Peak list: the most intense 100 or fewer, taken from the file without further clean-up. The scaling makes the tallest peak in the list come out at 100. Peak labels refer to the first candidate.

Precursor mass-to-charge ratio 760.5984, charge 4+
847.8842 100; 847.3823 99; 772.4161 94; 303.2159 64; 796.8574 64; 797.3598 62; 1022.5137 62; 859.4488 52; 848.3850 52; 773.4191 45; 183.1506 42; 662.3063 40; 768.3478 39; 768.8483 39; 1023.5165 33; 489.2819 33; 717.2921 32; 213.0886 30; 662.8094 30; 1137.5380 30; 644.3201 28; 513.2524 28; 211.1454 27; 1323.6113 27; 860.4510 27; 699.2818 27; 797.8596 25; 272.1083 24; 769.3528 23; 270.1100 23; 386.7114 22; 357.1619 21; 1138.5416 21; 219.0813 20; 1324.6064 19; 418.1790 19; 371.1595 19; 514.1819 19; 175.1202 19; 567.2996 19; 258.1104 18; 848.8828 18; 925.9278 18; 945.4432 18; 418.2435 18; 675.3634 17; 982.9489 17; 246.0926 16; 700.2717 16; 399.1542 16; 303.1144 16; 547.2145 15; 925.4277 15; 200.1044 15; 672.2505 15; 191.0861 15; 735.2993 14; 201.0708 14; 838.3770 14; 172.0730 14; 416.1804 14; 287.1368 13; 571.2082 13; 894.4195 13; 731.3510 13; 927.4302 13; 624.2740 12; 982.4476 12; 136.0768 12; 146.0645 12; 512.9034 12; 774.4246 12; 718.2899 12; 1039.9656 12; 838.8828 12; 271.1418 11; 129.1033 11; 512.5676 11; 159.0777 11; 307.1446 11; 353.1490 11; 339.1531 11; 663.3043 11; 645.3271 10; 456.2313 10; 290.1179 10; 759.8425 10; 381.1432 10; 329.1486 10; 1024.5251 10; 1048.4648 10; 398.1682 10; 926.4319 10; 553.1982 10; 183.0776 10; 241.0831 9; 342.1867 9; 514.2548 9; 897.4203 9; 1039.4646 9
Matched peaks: 129.1033 (y1-H2O) | 136.0768 (Y immonium) | 159.0777 (int. SA) | 172.0730 (int. NG) | 183.1506 (int. PI-CO) | 191.0861 (a2) | 200.1044 (int. AQ) | 201.0708 (b2-H2O) | 211.1454 (int. PI) | 213.0886 (int. PD) | 219.0813 (b2) | 246.0926 (int. MN) | 258.1104 (int. QE) | 270.1100 (int. GPD) | 271.1418 (int. NGV) | 272.1083 (b3-H2O) | 287.1368 (int. SAQ) | 290.1179 (b3) | 303.1144 (int. MNG) | 303.2159 (y2) | 329.1486 (int. AQE) | 342.1867 (int. PIM) | 371.1595 (int. TGPD) | 386.7114 (y6 2+) | 399.1542 (int. PDGE) | 416.1804 (int. SAQE) | 418.1790 (b4) | 418.2435 (y3) | 456.2313 (int. PIMN) | 489.2819 (y4) | 512.5676 (y13 3+) | 512.9034 (y13 3+ M+1) | 513.2524 (int. PIMNG) | 514.1819 (int. PDGED) | 514.2548 (int. PIMNG M+1) | 662.3063 (y11 2+) | 662.8094 (y11 2+ M+1) | 675.3634 (y5) | 717.2921 (b7-H2O) | 718.2899 (b7-H2O M+1) | 735.2993 (b7) | 768.3478 (y13 2+) | 768.8483 (y13 2+ M+1) | 769.3528 (y13 2+ M+2) | 772.4161 (y6) | 773.4191 (y6 M+1) | 774.4246 (y6 M+2) | 796.8574 (y14 2+) | 797.3598 (y14 2+ M+1) | 797.8596 (y14 2+ M+2) | 838.3770 (y15-H2O 2+) | 838.8828 (y15-H2O 2+ M+1) | 847.3823 (y15 2+) | 847.8842 (y15 2+ M+1) | 848.3850 (y15 2+ M+2) | 848.8828 (y15 2+ M+3) | 859.4488 (y7) | 860.4510 (y7 M+1) | 925.4277 (y17 2+) | 925.9278 (y17 2+ M+1) | 926.4319 (y17 2+ M+2) | 927.4302 (b9-H2O) | 945.4432 (b9) | 982.4476 (y18 2+) | 982.9489 (y18 2+ M+1) | 1022.5137 (y8) | 1023.5165 (y8 M+1) | 1024.5251 (y8 M+2) | 1039.4646 (y19-NH3 2+) | 1039.9656 (y19-NH3 2+ M+1) | 1137.5380 (y9) | 1138.5416 (y9 M+1) | 1323.6113 (y11) | 1324.6064 (y11 M+1)
Call: MSAQESTPIMNGVTGPDGEDYSPWADRK (0.99)
Modified residues: none
Matched intensity: 84%
Source protein: BAR/IMD domain-containing adapter protein 2 (BAIAP2, Q9UQB8)

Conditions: Source organism: Homo sapiens. Proteolysis: trypsin. Tandem mass spectra were obtained by HCD.